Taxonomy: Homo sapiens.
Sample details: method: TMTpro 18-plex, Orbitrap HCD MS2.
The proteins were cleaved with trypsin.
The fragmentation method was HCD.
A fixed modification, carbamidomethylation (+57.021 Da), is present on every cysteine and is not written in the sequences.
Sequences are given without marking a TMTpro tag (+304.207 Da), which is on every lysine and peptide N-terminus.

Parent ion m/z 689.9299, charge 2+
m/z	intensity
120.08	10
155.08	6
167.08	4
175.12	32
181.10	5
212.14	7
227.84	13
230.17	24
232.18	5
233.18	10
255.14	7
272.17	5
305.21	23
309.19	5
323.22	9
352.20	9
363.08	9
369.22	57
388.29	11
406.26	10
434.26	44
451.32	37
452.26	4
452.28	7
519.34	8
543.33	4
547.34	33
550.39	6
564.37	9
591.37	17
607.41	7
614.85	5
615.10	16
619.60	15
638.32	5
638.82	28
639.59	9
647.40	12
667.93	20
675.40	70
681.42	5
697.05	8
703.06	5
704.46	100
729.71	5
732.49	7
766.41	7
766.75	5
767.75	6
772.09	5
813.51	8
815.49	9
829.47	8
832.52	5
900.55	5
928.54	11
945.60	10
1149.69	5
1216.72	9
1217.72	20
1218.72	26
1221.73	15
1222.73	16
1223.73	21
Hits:
  ELQPGVK, 0.99
Modifications: only the fixed ones
Error: -1.8 ppm
Bond coverage: 6 of 6
Protein: E3 SUMO-protein ligase PIAS4 (PIAS4, Q8N2W9)
Protein's organism: Homo sapiens
Observed mass: 1377.845 Da
Residues the ladder does not order: none
Labelled peaks: y1 = 451.32 | y2 = 550.39 | y3 = 607.41 | y4 = 704.46 | y5 = 832.52 | y6 = 945.60 | b1 = 434.26 | b2 = 547.34 | b3 = 675.40 | b5 = 829.47 | b6 = 928.54 | y5-NH3 = 815.49 | a1 = 406.26 | a2 = 519.34 | a3 = 647.40 | a6 = 900.55 | precursor-NH3²⁺ = 681.42 | intact tag = 305.21